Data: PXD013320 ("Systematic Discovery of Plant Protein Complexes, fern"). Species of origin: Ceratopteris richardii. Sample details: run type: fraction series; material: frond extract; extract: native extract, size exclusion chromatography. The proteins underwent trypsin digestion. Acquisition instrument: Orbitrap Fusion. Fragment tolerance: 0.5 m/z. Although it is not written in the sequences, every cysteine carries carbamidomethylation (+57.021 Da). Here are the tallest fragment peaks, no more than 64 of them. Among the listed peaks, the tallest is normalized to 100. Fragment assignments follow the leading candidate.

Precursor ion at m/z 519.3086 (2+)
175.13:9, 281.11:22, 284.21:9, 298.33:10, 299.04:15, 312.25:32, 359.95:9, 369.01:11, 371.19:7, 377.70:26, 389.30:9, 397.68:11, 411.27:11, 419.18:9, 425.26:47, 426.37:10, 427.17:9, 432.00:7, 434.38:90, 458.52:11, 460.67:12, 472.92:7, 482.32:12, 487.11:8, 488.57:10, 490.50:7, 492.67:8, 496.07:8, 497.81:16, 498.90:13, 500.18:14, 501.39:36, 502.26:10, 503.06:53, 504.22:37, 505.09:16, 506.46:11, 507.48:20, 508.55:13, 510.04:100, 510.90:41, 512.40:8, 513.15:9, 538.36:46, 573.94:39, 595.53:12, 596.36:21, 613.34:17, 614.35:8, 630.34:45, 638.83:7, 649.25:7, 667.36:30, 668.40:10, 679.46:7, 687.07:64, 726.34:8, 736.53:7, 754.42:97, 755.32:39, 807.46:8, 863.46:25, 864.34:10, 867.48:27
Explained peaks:
175.13 y1 +R
312.25 y2 +H
425.26 y3 +I
538.36 y4 +I
667.36 y5 +E
754.42 y6 +S
377.70 y6++
867.48 y7 +I
434.38 y7++
284.21 b3 +GLI
371.19 b4 +S
500.18 b5 +E
613.34 b6 +I
726.34 b7 +I
863.46 b8 +H
649.25 y5-H2O
736.53 y6-H2O
510.04 prec-H2O++
426.37 y3 M+1
614.35 b6 M+1
668.40 y5 M+1
755.32 y6 M+1
864.34 b8 M+1
Peptide candidates:
- GLISEIIHR (firm)
Modifications: none; Elemental formula: C46H80N14O13; Cleavages seen: 7 of 8; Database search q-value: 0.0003; Measured neutral mass: 1036.603 Da; Order not shown by the fragments: G1-L2